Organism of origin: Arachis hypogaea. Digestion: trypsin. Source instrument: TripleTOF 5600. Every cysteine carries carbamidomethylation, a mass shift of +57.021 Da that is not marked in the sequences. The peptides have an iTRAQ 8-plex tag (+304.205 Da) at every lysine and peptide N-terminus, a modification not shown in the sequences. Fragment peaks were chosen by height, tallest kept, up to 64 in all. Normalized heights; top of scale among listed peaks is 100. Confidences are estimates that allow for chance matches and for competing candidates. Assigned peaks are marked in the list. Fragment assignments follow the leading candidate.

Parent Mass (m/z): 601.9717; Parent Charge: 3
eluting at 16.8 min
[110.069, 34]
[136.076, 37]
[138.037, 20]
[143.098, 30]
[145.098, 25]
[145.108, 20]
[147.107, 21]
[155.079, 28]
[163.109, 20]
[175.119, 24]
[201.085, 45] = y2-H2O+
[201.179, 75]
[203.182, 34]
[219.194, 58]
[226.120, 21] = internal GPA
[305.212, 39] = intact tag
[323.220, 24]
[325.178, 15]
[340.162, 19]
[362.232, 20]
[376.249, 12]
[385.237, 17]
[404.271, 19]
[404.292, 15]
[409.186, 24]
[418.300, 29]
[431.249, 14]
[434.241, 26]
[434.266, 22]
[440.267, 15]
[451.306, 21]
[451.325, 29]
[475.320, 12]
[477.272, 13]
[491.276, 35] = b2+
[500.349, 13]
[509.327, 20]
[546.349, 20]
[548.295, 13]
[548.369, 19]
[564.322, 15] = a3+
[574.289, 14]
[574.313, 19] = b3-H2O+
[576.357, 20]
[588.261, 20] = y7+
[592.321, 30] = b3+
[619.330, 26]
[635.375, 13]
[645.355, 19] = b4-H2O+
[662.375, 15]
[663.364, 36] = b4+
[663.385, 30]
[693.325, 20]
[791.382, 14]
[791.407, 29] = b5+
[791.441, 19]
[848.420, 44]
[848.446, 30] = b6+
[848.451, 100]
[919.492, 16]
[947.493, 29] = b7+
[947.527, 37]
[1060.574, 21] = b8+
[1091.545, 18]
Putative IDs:
1) EGTAQGVLVGPAGGSEA (confidence 0.99)
Chemical formula: C69[13C]7H126N21[15N]O28; Calculated monoisotopic mass: 1802.9317 Da; Intensity explained: 24%; Cleavages seen: 8 of 16; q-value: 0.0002